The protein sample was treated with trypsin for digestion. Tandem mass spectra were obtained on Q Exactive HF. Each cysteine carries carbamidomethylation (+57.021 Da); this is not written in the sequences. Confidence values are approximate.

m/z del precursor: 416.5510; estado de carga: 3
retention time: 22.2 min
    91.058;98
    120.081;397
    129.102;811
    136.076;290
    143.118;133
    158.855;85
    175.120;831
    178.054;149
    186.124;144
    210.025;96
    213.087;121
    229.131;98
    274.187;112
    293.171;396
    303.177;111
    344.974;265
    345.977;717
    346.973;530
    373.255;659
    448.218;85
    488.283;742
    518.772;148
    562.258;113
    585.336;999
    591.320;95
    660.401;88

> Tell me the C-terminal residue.
That is arginine (R).

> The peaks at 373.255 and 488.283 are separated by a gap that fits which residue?
gap=115.028; residue=aspartate (D); residue mass=115.027

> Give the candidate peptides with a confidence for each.
GKFDNTPDVVR - 99%

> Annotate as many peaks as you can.
120.081	F immonium
175.120	y1
186.124	b2
213.087	int(PD)
274.187	y2
293.171	y5 2+
373.255	y3
448.218	b4
488.283	y4
562.258	b5
585.336	y5

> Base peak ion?
Ion: y5. m/z: 585.336. Corresponds to the last 5 residues (PDVVR), charge 1+.